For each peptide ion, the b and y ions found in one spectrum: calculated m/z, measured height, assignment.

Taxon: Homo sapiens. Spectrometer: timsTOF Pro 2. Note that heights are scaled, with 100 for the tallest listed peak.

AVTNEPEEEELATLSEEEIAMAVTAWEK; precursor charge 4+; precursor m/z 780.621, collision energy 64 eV
276.155 74 y2
386.203 30 b4
462.235 66 y3
515.246 24 b5
533.272 80 y4
612.299 10 b6
634.320 88 y5
733.388 53 y6
741.341 17 b7
804.425 100 y7
870.384 17 b8
935.466 46 y8
999.427 35 b9
1006.503 49 y9
1119.587 33 y10
1128.469 70 b10
1241.553 19 b11
1248.629 40 y11
1312.590 44 b12
1506.714 22 y13

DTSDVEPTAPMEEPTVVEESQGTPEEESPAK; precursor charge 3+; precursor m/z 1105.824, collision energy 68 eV
518.209 49 b5
630.291 56 y12^2
647.252 42 b6
660.320 15 y6
845.352 69 b8
886.415 62 y8
916.389 38 b9
987.463 28 y9
1044.484 36 y10
1200.542 33 y22^2
1259.575 9 y12
1335.110 27 y25^2
1399.632 100 y26^2
1449.166 40 y27^2
1517.660 43 y14
1600.668 9 b15

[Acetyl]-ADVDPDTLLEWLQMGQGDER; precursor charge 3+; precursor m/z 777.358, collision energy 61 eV
476.210 100 y4
661.290 49 y6
792.331 64 y7
920.389 97 y8
1219.552 64 y10
1348.595 26 y11

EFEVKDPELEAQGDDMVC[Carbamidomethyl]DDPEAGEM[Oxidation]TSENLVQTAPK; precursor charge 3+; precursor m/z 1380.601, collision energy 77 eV
244.166 65 y2
315.203 60 y3
406.161 77 b3
416.250 100 y4
505.229 61 b4
544.309 54 y5
633.324 52 b5
643.377 21 y6
748.351 75 b6
756.461 38 y7
794.362 22 b14^2
845.404 45 b7
870.504 67 y8
909.433 88 y17^2
917.396 48 b16^2
974.447 21 b8
999.547 73 y9
1086.579 50 y10
1087.531 17 b9
1104.459 37 b19^2
1187.627 9 y11
1210.499 37 b21^2
1216.573 44 b10
1287.610 27 b11
1310.539 59 b23^2
1334.662 36 y12
1339.049 20 b24^2
1415.669 40 b12
1427.097 44 y26^2
1463.705 51 y13
1472.690 11 b13
1520.726 12 y14
1527.612 62 b27^2
1583.678 19 y29^2
1587.717 37 b14
1720.806 19 y16
1754.240 16 y32^2
1798.747 22 b32^2
1817.859 20 y17
1833.785 22 b16
1867.821 46 y34^2
1932.853 19 b17

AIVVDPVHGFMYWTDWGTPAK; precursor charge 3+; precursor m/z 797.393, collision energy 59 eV
185.128 52 b2
218.150 29 y2
237.140 29 y5^2
284.197 27 b3
315.203 100 y3
330.179 36 y6^2
383.265 12 b4
416.240 17 b8^2
416.250 43 y4
473.272 53 y5
498.292 24 b5
595.345 28 b6
659.351 36 y6
694.413 23 b7
774.378 26 y7
780.353 26 y13^2
831.472 19 b8
848.883 45 y14^2
875.426 49 y8
888.494 17 b9
898.417 24 y15^2
946.943 53 y16^2
1004.457 44 y17^2
1035.562 12 b10
1053.991 51 y18^2
1061.505 25 y9
1103.525 65 y19^2
1122.533 4 b20^2
1166.603 10 b11
1224.568 27 y10
1329.666 11 b12
1355.609 18 y11
1502.677 14 y12
1515.745 15 b13
1559.699 19 y13
1696.758 31 y14
1731.820 9 b15
1795.826 18 y15
1892.879 4 y16

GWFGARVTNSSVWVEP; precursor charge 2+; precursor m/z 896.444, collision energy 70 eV
116.071 20 y1
244.108 25 b2
245.113 43 y2
344.182 26 y3
391.176 29 b3
448.198 23 b4
519.235 28 b5
530.261 26 y4
629.329 11 y5
675.336 59 b6
716.361 12 y6
774.405 12 b7
803.393 16 y7
875.452 25 b8
917.436 14 y8
989.495 22 b9
1076.527 19 b10
1117.552 14 y10
1163.559 29 b11
1262.628 100 b12
1273.654 5 y11
1401.712 15 y13
1448.707 54 b13
1547.775 34 b14
1548.781 26 y14
1676.818 12 b15

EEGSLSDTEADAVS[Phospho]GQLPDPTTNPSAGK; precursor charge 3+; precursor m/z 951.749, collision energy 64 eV
204.134 22 y2
259.092 24 b2
275.171 32 y3
316.114 29 b3
362.203 52 y4
403.146 26 b4
436.727 31 y9^2
459.256 87 y5
494.241 18 y10^2
516.230 30 b5
542.767 64 y11^2
573.299 25 y6
599.309 14 y12^2
674.347 45 y7
775.348 28 y15^2
775.394 25 y8
872.447 62 y9
987.474 28 y10
1019.416 14 b10
1084.527 100 y11
1197.611 7 y12
1269.566 4 y25^2
1325.670 21 y13
1382.691 16 y14
1471.547 14 b14
1528.569 26 b15
1656.627 10 b16
1769.711 18 b17

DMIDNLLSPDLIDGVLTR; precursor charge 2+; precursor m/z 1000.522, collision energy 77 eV
247.075 48 b2
276.167 18 y2
360.159 26 b3
389.251 51 y3
475.186 58 b4
545.341 70 y5
589.229 42 b5
660.367 53 y6
702.313 82 b6
773.452 32 y7
815.397 34 b7
886.536 51 y8
902.429 56 b8
1001.563 25 y9
1098.615 68 y10
1185.647 78 y11
1298.731 100 y12
1411.816 25 y13
1525.858 29 y14
1640.885 24 y15